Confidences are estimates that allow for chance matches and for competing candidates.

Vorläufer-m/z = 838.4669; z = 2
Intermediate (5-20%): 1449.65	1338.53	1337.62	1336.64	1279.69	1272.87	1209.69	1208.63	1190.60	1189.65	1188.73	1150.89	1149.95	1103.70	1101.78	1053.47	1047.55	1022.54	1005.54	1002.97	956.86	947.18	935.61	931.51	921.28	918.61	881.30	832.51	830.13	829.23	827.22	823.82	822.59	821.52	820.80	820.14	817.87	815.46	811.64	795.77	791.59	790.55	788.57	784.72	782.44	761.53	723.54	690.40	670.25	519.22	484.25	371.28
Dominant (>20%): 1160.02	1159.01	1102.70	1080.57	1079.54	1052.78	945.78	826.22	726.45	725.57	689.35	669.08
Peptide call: LIIGAEGSFVGIDKEK (confidence 0.99)
Modifications: none
Monoisotopic mass: 1674.9192 Da
Mass error: +0.0 ppm
Intensity explained: 34%
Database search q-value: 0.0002
Neutral mass: 1674.919 Da
Order not shown by the fragments: G11-I12, D13-K16
Peak labels:
m/z 725.57: y14^2
m/z 1079.54: y10
m/z 669.08: y13^2
m/z 689.35: y6
m/z 1080.57: y10 isotope
m/z 1208.63: y11
m/z 1336.64: y13
m/z 1337.62: y13 isotope
m/z 788.57: y7
m/z 519.22: y4
m/z 1209.69: y11 isotope
m/z 1005.54: y9-17
m/z 690.40: y6 isotope
m/z 1449.65: y14
m/z 1022.54: y9
m/z 935.61: y8
m/z 1279.69: y12

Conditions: The study covers Bathymodiolus thermophilus and Bathymodiolus azoricus. The sample: material: gill tissue. Proteolytic enzyme: trypsin. Fragments were measured at unit resolution, so match them within 0.5 m/z.